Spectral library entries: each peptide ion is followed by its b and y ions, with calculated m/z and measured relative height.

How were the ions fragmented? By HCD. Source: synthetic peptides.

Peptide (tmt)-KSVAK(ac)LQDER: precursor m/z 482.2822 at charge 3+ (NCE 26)
175.119	13	y(1)
274.127	3	y(4)^2
304.162	45	y(2)
308.205	5	b(4)^2
330.669	12	y(5)^2
393.258	38	b(5)^2
415.722	18	y(6)^2
419.188	31	y(3)
445.297	49	b(2)
449.800	12	b(6)^2
451.241	20	y(7)^2
500.775	2	y(8)^2
544.366	66	b(3)
547.247	85	y(4)
571.343	1	b(8)^2
615.403	28	b(4)
660.331	100	y(5)
785.508	17	b(5)
830.437	27	y(6)
898.592	3	b(6)
901.474	24	y(7)

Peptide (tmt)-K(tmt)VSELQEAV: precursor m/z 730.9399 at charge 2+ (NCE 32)
118.086	2	y(1)
189.123	3	y(2)
318.166	1	y(3)
446.225	1	y(4)
451.789	13	b(4)^2
508.331	15	b(5)^2
572.361	48	b(6)^2
587.428	3	b(1)
636.882	100	b(7)^2
672.400	65	b(8)^2
686.497	2	b(2)
773.529	1	b(3)
902.571	4	b(4)
1015.655	6	b(5)
1143.714	4	b(6)
1272.756	2	b(7)

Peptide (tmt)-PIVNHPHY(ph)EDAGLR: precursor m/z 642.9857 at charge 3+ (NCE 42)
175.119	84	y(1)
288.203	13	y(2)
345.224	12	y(3)
395.742	10	b(5)^2
416.262	93	y(4)
440.307	49	b(2)
512.798	6	b(7)^2
520.714	54	y(8)^2
531.289	11	y(5)
539.375	47	b(3)
569.240	24	y(9)^2
634.313	4	b(8)^2
653.418	100	b(4)
660.331	15	y(6)
698.834	3	b(9)^2
756.348	6	b(10)^2
790.477	25	b(5)
820.377	3	b(12)^2
903.361	35	y(7)
1040.420	12	y(8)
1137.472	17	y(9)

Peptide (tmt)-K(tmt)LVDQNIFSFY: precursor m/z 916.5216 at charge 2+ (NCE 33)
182.081	2	y(1)
329.150	11	y(2)
416.182	2	y(3)
521.837	9	b(5)^2
563.250	2	y(4)
578.858	100	b(6)^2
587.428	5	b(1)
635.400	89	b(7)^2
700.512	2	b(2)
708.934	54	b(8)^2
752.450	48	b(9)^2
799.581	6	b(3)
825.985	5	b(10)^2
914.608	12	b(4)
1042.666	3	b(5)
1156.709	11	b(6)
1269.793	7	b(7)
1416.861	3	b(8)